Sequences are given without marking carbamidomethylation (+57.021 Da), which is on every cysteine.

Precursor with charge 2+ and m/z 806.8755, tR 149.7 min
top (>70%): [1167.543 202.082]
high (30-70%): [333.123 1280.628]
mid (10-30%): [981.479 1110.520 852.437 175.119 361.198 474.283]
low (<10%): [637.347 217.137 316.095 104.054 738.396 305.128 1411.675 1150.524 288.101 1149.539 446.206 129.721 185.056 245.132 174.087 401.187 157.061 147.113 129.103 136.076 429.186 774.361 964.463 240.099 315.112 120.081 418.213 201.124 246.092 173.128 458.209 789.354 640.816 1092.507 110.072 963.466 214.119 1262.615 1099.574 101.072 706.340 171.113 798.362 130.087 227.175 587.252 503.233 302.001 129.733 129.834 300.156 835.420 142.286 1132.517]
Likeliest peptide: SNMLGEENTYLWR
Confidence in the match: 0.99
Theoretical neutral mass: 1611.7351 Da
Error: +0.8 ppm
Explained intensity: 88%
Bond coverage: 11 of 12
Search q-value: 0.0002
Protein's organism: Homo sapiens
Residues the ladder does not order: S1-N2
Labelled peaks: 104.054 (imm. M), 136.076 (imm. Y), 171.113 (int LG), 174.087 (a2), 175.119 (y1), 185.056 (b2-NH3), 202.082 (b2), 217.137 (int ML-CO), 245.132 (int ML), 246.092 (int NM), 300.156 (int LGE), 305.128 (a3), 315.112 (b3-H2O), 316.095 (b3-NH3), 333.123 (b3), 361.198 (y2), 418.213 (y6-NH3^2+), 446.206 (b4), 474.283 (y3), 503.233 (b5), 637.347 (y4), 640.816 (y10^2+), 706.340 (y11^2+), 738.396 (y5), 798.362 (p-NH3^2+), 852.437 (y6), 963.466 (y7-H2O), 981.479 (y7), 1092.507 (y8-H2O), 1110.520 (y8), 1149.539 (y9-H2O), 1150.524 (y9-NH3), 1167.543 (y9), 1262.615 (y10-H2O), 1280.628 (y10), 1411.675 (y11)

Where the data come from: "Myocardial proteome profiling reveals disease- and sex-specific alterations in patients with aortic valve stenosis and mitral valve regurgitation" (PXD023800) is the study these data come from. The sample under study is from Homo sapiens. Sample conditions: run type: pooled QC; method: Q Exactive HF-X, label-free data-dependent acquisition, unfractionated. The peptides result from digestion with trypsin. The method of fragmentation was HCD.